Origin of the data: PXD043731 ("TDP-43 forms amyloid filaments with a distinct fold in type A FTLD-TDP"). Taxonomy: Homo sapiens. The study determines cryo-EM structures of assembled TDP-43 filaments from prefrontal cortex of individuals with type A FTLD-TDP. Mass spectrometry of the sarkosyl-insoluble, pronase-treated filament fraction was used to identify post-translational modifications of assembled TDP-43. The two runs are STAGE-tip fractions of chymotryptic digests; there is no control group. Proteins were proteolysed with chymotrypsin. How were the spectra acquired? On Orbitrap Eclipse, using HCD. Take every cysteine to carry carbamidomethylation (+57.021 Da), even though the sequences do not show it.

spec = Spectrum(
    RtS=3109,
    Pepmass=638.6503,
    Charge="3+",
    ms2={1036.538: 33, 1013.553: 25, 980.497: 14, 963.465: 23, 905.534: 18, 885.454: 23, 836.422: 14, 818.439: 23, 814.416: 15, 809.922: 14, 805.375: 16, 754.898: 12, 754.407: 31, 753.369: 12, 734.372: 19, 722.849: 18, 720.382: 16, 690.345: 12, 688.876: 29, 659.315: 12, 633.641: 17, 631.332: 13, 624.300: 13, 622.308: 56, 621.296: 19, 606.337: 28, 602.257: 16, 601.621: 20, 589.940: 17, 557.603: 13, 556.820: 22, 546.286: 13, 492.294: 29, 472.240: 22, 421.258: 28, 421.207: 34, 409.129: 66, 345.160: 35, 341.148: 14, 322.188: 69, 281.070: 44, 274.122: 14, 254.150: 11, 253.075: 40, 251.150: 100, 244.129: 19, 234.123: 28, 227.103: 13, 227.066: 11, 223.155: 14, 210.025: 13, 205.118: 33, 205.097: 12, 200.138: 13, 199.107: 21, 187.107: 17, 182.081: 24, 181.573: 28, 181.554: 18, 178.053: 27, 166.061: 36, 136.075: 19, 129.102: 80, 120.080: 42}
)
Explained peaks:
205.12,y2 +SV
251.15,b2 +IH
322.19,b3 +A
421.26,b4 +V
492.29,b5 +A
606.34,b6 +N
720.38,b7 +N
963.47,b9 +QD
546.29,b10++ +K
631.33,b12++ +LG
187.11,y2-H2O
244.13,y3-H2O
805.38,y8-H2O
223.16,a2
120.08,imm. F
Proposed peptide: IHAVANNQDKLGFEDGSV
Confidence: 99%
Other possibilities: none
PTMs: none; Chemical formula: C82H128N24O29; Monoisotopic mass: 1912.9279 Da; Intensity explained: 29%; Residues the ladder does not order: I1-H2, Q8-D9, L11-G12, F13-G16, S17-V18